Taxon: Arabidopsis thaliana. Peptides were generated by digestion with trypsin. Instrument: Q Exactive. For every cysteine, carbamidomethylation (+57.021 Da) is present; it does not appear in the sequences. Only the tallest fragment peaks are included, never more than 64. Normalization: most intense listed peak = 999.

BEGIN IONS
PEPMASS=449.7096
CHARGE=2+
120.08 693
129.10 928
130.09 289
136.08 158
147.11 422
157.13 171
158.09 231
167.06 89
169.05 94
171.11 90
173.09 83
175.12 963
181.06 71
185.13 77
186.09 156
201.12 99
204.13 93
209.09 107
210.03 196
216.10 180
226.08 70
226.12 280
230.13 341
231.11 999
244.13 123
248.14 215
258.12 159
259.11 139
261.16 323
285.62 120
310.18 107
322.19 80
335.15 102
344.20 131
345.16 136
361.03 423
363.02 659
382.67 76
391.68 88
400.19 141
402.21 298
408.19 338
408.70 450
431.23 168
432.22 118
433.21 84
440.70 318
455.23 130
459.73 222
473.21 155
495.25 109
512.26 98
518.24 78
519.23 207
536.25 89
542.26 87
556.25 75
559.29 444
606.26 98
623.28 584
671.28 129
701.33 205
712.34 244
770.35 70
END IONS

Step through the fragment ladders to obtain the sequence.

The precursor is at m/z 449.7096, its charge is 2+, and its neutral mass is 897.405 Da.

y series, read from the C-terminus, starting from water plus a proton (19.018):
y1 147.11: +128.09 = K
y2 261.16: +114.05 = N
y3 408.19: +147.03 = M(+15.99)
y4 536.25: +128.06 = Q
y5 623.28: +87.03 = S
y6 770.35: +147.07 = F
What remains between the final y ion and the whole peptide (MH+)? 128.06 = Q

Peptide match QFSQM[Oxidation]NK; calc. mass 897.401 Da.

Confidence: 99%
Peak labels:
* 129.10 = y1-18
* 120.08 = imm F
* 623.28 = y5
* 559.29 = y5-64
* 147.11 = y1
* 408.19 = y3
* 261.16 = y2
* 440.70 = p-18(2+)
* 130.09 = y1-17
* 248.14 = a2
* 519.23 = y4-17
* 258.12 = b2-18
* 473.21 = b4-18
* 259.11 = b2-17
* 345.16 = b3-18
* 344.20 = y3-64
* 244.13 = y2-17
* 606.26 = y5-17
* 536.25 = y4
* 518.24 = y4-18
* 770.35 = y6